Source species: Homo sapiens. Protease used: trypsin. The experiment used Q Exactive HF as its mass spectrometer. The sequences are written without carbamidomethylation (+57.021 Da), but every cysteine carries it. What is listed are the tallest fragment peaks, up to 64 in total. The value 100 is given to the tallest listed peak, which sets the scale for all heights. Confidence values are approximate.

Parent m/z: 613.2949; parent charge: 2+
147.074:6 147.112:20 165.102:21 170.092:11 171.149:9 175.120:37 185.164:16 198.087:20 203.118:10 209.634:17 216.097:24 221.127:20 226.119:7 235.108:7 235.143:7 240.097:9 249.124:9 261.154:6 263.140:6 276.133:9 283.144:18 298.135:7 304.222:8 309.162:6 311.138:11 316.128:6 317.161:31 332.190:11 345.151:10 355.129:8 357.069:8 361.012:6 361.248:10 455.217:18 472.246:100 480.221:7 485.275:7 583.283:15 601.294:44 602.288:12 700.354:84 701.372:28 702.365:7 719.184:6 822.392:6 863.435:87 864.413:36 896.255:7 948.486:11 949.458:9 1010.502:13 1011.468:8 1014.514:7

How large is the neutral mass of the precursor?
1224.575 Da, where the mass equals 2 times (m/z − 1.00728).

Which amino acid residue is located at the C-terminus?
The residue is arginine (R).

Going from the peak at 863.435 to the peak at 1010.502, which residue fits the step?
The distance between the peaks is 147.067, which fits the residue mass of phenylalanine (F), 147.068.

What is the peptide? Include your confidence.
GGTFYVEPAER
Probability: 0.99

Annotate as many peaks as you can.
[(472.246, "y4"), (863.435, "y7"), (700.354, "y6"), (601.294, "y5"), (175.120, "y1"), (216.097, "b3"), (221.127, "int TF-CO"), (198.087, "b3-H2O"), (283.144, "int FY-CO"), (455.217, "y4-NH3"), (583.283, "y5-H2O"), (1010.502, "y8"), (311.138, "int FY"), (345.151, "b4-H2O"), (249.124, "int TF"), (235.143, "int YV-CO"), (263.140, "int YV")]

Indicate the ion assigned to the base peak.
m/z 472.246 is due to y4, that is, the last 4 residues (PAER), charge 1+.

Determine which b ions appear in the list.
b3.

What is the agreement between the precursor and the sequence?
The theoretical value, m/z 613.2960, yields a relative error of -1.8 ppm.